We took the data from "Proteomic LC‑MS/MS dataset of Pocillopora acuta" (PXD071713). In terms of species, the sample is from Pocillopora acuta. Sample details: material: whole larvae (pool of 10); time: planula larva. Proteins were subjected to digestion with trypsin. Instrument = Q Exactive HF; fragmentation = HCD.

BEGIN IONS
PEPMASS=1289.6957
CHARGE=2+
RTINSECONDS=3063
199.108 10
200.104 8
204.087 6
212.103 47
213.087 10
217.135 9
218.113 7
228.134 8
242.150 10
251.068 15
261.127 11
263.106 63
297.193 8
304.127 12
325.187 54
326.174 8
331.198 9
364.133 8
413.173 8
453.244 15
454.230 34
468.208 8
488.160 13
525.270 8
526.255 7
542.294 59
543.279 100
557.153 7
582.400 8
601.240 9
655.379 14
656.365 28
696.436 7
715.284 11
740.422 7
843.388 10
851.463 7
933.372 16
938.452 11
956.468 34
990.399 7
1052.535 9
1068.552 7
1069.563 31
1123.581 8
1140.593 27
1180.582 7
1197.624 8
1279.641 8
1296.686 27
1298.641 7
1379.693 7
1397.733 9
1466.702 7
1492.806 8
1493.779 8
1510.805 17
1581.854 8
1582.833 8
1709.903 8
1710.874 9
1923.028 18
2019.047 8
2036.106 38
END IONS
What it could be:
1. NDEELNKLLAGVTIAQGGVLPN[Deamidated]IQA 60%
2. NDEELNKLLAGVTIAQGGVLPNIQA at M+1 35%
Measured neutral mass: 2577.377 Da
Assignments under the best match:
543.28,y5
2036.11,b20
454.23,internal-PN[Deamidated]IQ
956.47,b8
1069.56,b9
656.37,y6
1140.59,b10
1296.69,b12
1923.03,b19
1510.81,b14
488.16,b4
715.28,b6
938.45,b8-18
213.09,internal-PN[Deamidated]
843.39,b7
242.15,internal-IQ
1397.73,b13
331.20,y3
1052.54,b9-17
601.24,b5
2019.05,b20-17
1123.58,b10-17
1492.81,b14-18
326.17,internal-LPN[Deamidated]
200.10,y2-18
1197.62,b11
1709.90,b16
228.13,internal-LN
1279.64,b12-17
1581.85,b15
1493.78,b14-17
218.11,y2
1068.55,y11
526.26,y5-17
1180.58,b11-17